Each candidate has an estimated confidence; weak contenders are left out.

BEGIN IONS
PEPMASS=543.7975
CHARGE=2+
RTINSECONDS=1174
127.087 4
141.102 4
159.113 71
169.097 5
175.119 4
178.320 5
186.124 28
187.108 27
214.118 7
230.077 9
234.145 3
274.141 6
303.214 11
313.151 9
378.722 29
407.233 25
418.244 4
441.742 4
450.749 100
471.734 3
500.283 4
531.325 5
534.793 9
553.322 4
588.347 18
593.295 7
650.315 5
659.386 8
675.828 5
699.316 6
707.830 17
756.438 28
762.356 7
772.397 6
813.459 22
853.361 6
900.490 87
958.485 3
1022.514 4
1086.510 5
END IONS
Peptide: SVSGPAGIDRK, 0.99
Mods: none; Calculated monoisotopic mass: 1085.5829 Da; Error: -2.3 ppm; Intensity explained: 77%; Bonds covered: 9 of 10; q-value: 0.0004; Residues the ladder does not order: R10-K11
Annotation:
159.11 → a2
169.10 → b2-H2O
187.11 → b2
274.14 → b3
303.21 → y2
313.15 → b4-H2O
378.72 → y7(2+)
407.23 → y8(2+)
418.24 → y3
441.74 → y9-H2O(2+)
450.75 → y9(2+)
500.28 → y10(2+)
531.33 → y4
534.79 → prec-H2O(2+)
588.35 → y5
659.39 → y6
756.44 → y7
813.46 → y8
900.49 → y9

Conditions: The study covers Yarrowia lipolytica and Rhodotorula toruloides. Sample details: strain: IFO0880; material: cells; method: label-free data-dependent acquisition, Orbitrap Fusion Lumos. For digestion, trypsin was used. Precursor fragmentation: HCD.